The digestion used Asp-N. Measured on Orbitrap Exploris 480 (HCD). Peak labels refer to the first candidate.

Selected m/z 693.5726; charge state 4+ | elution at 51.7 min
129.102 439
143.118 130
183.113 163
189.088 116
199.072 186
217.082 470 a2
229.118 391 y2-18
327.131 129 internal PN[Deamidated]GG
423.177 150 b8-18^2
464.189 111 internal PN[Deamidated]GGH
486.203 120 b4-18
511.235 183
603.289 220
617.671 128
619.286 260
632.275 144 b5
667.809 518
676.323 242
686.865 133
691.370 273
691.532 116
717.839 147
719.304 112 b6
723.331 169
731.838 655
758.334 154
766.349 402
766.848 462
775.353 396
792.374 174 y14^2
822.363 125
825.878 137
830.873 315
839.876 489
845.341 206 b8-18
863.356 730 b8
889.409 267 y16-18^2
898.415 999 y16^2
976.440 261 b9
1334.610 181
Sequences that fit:
1. DEKMQSSGIPN[Deamidated]GGHIRQESQEQSEV, probability 0.50
2. DEKMQSSGIPNGGHIRQESQEQSEV as its M+1 isotope, probability 0.10
Either deamidation, or the instrument picked a heavier isotope.
Observed mass: 2770.261 Da